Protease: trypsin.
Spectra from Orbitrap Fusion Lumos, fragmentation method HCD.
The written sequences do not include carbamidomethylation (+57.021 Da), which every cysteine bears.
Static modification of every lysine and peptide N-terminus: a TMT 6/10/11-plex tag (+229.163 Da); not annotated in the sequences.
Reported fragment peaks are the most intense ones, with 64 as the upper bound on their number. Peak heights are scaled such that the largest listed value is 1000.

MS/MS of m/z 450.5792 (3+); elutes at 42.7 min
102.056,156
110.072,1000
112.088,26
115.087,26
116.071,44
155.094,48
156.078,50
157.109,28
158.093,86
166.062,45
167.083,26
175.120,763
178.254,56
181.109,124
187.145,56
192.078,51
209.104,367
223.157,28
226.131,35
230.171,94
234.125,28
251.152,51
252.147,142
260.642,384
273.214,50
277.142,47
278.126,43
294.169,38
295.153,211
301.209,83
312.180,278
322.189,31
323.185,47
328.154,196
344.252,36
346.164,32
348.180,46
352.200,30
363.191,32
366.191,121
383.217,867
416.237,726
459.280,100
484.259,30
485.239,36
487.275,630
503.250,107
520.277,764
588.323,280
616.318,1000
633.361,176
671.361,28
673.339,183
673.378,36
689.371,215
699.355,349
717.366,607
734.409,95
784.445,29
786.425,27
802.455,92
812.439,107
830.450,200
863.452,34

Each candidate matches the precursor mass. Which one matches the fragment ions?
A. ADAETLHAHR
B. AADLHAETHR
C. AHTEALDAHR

Chosen: A (ADAETLHAHR).

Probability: 99%
Fragment ions: 102.056 is immonium E | 110.072 is immonium H | 112.088 is immonium R-17 | 157.109 is y1-18 | 158.093 is y1-17 | 175.120 is y1 | 181.109 is internal HA-28 | 209.104 is internal HA | 223.157 is internal LH-28 | 230.171 is whole tag | 251.152 is internal LH | 260.642 is y4(2+) | 273.214 is a1 | 294.169 is y2-18 | 295.153 is y2-17 | 301.209 is b1 | 312.180 is y2 | 322.189 is internal LHA | 346.164 is internal HAH | 352.200 is internal TLH | 366.191 is y3-17 | 383.217 is y3 | 416.237 is b2 | 459.280 is a3 | 484.259 is b7(2+) | 487.275 is b3 | 503.250 is y4-17 | 520.277 is y4 | 588.323 is a4 | 616.318 is b4 | 633.361 is y5 | 689.371 is a5 | 699.355 is b5-18 | 717.366 is b5 | 734.409 is y6 | 802.455 is a6 | 812.439 is b6-18 | 830.450 is b6 | 863.452 is y7